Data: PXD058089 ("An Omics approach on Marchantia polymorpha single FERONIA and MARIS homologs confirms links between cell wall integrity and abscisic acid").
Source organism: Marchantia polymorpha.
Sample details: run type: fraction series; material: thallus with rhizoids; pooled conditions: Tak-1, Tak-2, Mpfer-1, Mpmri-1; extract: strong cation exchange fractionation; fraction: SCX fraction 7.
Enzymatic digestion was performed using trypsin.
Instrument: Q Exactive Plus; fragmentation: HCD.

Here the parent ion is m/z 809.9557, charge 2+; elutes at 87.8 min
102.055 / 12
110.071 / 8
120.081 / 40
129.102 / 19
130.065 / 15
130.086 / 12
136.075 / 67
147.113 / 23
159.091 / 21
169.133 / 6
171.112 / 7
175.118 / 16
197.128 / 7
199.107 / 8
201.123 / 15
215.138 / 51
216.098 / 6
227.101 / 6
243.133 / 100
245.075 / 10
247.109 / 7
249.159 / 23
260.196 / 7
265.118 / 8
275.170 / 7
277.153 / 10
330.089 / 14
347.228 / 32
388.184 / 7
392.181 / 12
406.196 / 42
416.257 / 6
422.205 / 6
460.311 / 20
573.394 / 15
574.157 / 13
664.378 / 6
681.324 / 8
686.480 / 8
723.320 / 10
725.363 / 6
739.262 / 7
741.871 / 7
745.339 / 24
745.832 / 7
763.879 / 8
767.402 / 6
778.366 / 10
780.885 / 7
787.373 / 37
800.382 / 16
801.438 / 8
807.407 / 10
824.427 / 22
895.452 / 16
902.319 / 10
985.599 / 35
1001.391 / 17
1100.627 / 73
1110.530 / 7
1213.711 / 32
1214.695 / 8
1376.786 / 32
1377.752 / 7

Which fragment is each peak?
147.113 y1 +K, 260.196 y2 +L, 347.228 y3 +S, 460.311 y4 +L, 573.394 y5 +I, 686.480 y6 +I, 985.599 y9 +GNQ, 1100.627 y10 +D, 1213.711 y11 +L, 1376.786 y12 +Y, 243.133 b2 +IE, 406.196 b3 +Y, 129.102 y1-H2O, 130.086 y1-NH3, 388.184 b3-H2O, 215.138 a2, 801.438 precursor-NH3 2+, 201.123 int. LS, 249.159 int. YL-CO, 277.153 int. YL, 392.181 int. YLD, 102.055 imm(E), 136.075 imm(Y)

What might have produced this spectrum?
IEYLDGNQIILSLK
How sure: secure

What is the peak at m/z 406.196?
m/z 406.196 = b3; the first 3 residues (IEY), charge 1+.

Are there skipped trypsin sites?
No missed cleavages.